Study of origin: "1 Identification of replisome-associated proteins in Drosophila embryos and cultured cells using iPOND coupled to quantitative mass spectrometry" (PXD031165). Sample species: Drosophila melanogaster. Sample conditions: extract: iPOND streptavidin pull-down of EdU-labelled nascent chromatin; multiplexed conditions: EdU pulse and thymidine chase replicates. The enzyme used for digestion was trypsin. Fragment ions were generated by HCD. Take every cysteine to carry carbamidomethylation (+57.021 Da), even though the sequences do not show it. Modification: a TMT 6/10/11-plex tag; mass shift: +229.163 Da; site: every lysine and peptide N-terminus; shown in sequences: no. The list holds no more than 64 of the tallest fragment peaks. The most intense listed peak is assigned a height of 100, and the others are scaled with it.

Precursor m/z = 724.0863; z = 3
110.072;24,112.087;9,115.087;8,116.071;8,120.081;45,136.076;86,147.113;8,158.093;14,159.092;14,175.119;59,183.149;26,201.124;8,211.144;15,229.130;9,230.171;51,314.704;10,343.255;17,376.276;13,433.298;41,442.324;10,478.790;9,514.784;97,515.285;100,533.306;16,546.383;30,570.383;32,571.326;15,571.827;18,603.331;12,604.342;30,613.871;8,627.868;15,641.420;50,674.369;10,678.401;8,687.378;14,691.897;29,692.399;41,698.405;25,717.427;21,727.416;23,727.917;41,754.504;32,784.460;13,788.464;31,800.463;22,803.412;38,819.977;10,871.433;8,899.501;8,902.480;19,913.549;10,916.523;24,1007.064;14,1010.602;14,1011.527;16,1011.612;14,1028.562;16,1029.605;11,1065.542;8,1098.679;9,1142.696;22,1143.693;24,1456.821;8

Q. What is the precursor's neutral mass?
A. Applying (m/z − 1.00728) × 3 yields 2169.237 Da.

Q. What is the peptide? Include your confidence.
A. IERSPTDLLQALASTVAR (prob. 0.99)

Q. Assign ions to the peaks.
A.
imm R-NH3	112.087
y1-NH3	158.093
y1	175.119
int. TV	201.124
y2-NH3	229.130
whole tag	230.171
b3++	314.704
b1	343.255
b7++	514.784
b7++ isotope	515.285
y5	533.306
b8++	571.326
b8++ isotope	571.827
y6	604.342
b9++	627.868
b10++	691.897
b10++ isotope	692.399
b4-NH3	698.405
y7	717.427
b11++	727.416
y8	788.464
y9-NH3	899.501
y9	916.523
b7-NH3	1011.527
b7	1028.562
y10	1029.605
y11	1142.696
y11 isotope	1143.693

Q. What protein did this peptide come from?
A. Small ribosomal subunit protein mS39 (Ptcd3, A1Z9A8), residues 43 to 60.

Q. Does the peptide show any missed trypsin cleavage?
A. 1; cleavage was missed after R3.

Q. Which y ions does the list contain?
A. y1, y5, y6, y7, y8, y9, y10 and y11.